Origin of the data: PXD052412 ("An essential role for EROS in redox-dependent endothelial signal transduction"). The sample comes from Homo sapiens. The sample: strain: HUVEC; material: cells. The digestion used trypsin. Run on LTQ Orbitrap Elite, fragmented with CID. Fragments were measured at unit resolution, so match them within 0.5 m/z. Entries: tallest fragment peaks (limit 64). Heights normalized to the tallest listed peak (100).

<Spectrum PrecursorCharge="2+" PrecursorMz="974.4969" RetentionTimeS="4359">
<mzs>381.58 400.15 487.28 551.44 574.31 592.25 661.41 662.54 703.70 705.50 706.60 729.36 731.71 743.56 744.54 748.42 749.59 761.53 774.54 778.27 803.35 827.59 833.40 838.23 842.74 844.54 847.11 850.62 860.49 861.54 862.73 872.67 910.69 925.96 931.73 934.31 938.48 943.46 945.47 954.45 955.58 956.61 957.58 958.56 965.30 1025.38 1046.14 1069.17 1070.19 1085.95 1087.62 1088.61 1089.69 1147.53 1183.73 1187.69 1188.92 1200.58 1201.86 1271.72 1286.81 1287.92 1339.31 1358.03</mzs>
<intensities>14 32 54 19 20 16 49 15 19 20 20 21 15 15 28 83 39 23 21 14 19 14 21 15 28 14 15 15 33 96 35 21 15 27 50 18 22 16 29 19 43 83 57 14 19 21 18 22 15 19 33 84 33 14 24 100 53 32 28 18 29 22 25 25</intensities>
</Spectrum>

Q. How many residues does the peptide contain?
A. Residue count: 18.

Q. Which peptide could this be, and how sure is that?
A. M[+15.9949]ISNEAVVNILSSSSPQR - very strong

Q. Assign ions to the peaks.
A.
y3+ 400.15
y4+ 487.28
y5+ or b5-NH3+ 574.31
y6+ 661.41
y6+ isotope 662.54
y7+ 748.42
y7+ isotope 749.59
b7+ 761.53
y16++ or y8-NH3+ 844.54
b8+ 860.49
y8+ 861.54
y8+ isotope 862.73
b10+ 1087.62
y10+ 1088.61
y10+ isotope 1089.69
b11-NH3+ 1183.73
y11+ 1187.69
b11+ 1200.58
y12+ 1286.81
y12+ isotope 1287.92

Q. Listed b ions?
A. b7, b8, b10 and b11.

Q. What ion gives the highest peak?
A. m/z 1187.69 = y11+; the last 11 residues (VNILSSSSPQR), charge 1+.

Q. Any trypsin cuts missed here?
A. No.